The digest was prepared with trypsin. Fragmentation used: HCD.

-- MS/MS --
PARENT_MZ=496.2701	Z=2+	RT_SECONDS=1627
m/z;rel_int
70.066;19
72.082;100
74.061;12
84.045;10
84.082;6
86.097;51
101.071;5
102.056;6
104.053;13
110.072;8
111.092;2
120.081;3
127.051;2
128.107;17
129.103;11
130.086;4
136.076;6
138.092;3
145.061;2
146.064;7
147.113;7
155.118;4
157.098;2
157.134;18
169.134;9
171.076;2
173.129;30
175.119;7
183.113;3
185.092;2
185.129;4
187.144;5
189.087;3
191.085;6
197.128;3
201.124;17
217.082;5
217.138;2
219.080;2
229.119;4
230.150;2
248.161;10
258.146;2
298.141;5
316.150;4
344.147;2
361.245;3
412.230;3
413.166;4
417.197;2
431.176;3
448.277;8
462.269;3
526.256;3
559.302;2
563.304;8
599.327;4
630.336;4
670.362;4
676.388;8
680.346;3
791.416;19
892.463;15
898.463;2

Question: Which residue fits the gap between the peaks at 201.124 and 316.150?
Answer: Gap 115.026: aspartate (D), residue mass 115.027.

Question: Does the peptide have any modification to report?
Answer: No, none.

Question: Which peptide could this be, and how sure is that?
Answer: VTDIDSLTK
Chance of being right: 0.99
Other possibilities: -

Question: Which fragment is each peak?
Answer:
* 147.113 = y1
* 248.161 = y2
* 361.245 = y3
* 448.277 = y4
* 563.304 = y5
* 676.388 = y6
* 791.416 = y7
* 892.463 = y8
* 201.124 = b2
* 316.150 = b3
* 129.103 = y1-H2O
* 130.086 = y1-NH3
* 230.150 = y2-H2O
* 183.113 = b2-H2O
* 298.141 = b3-H2O
* 526.256 = b5-H2O
* 173.129 = a2
* 189.087 = TD-CO internal
* 217.082 = TD internal
* 229.119 = DI internal
* 344.147 = DID internal
* 417.197 = DSLT internal
* 431.176 = DIDS internal
* 72.082 = imm V
* 74.061 = imm T
* 84.082 = imm K-NH3
* 86.097 = imm L/I